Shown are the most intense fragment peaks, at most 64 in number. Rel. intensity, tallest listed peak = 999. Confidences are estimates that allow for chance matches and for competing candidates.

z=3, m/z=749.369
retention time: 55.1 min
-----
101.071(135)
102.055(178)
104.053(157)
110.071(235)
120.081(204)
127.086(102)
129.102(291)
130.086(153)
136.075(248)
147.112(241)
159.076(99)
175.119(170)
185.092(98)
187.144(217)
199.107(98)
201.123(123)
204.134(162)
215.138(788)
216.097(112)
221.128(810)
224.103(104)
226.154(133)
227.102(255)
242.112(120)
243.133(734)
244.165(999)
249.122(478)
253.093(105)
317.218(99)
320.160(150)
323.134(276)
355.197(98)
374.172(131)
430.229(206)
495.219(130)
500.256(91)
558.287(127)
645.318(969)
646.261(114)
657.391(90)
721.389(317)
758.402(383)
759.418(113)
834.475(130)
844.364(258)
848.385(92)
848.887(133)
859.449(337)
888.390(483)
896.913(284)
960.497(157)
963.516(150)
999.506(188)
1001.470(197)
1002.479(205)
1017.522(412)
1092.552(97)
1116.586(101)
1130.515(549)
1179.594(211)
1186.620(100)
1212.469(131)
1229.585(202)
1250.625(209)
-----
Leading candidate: LEMYVHDIEVGTTISQGEPK
Probability: 0.99
Could also be: none in contention
Modifications: none | Theoretical neutral mass: 2245.0936 Da | Matched intensity: 65% | Bond coverage: 14 of 19 | From protein: Uncharacterized protein LOC116291913 (LOC116291913, A0A6P8HGN3) | Order not fixed by the main ion series: L1-E2, Y4-D7, G17-E18
Assignments:
-----
101.071(135) = Imm-Q
102.055(178) = Imm-E
104.053(157) = Imm-M
110.071(235) = Imm-H
120.081(204) = unknown
127.086(102) = unknown
129.102(291) = y1-18
130.086(153) = y1-17
136.075(248) = Imm-Y
147.112(241) = y1
159.076(99) = int(GT)
175.119(170) = unknown
185.092(98) = unknown
187.144(217) = unknown
199.107(98) = int(EP-28)
201.123(123) = int(IS)
204.134(162) = unknown
215.138(788) = a2
216.097(112) = int(SQ)
221.128(810) = unknown
224.103(104) = unknown
226.154(133) = y2-18
227.102(255) = int(EP)
242.112(120) = unknown
243.133(734) = b2
244.165(999) = y2
249.122(478) = unknown
253.093(105) = int(HD)
317.218(99) = unknown
320.160(150) = unknown
323.134(276) = unknown
355.197(98) = y3-18
374.172(131) = b3
430.229(206) = y4
495.219(130) = int(HDIE)
500.256(91) = y10-18(2+)
558.287(127) = y5
645.318(969) = y6
646.261(114) = unknown
657.391(90) = unknown
721.389(317) = unknown
758.402(383) = y7
759.418(113) = unknown
834.475(130) = unknown
844.364(258) = unknown
848.385(92) = unknown
848.887(133) = unknown
859.449(337) = y8
888.390(483) = b7
896.913(284) = unknown
960.497(157) = y9
963.516(150) = unknown
999.506(188) = y10-18
1001.470(197) = b8
1002.479(205) = y18(2+)
1017.522(412) = y10
1092.552(97) = unknown
1116.586(101) = y11
1130.515(549) = b9
1179.594(211) = unknown
1186.620(100) = unknown
1212.469(131) = unknown
1229.585(202) = b10
1250.625(209) = unknown
-----

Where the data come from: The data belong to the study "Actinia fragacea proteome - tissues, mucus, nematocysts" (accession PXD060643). This one is from Actinia fragacea. Conditions of this sample: material: nematocysts; extract: SDT buffer protein extract, trypsin digest. The proteins had been digested by trypsin. Instrument used: Q Exactive HF.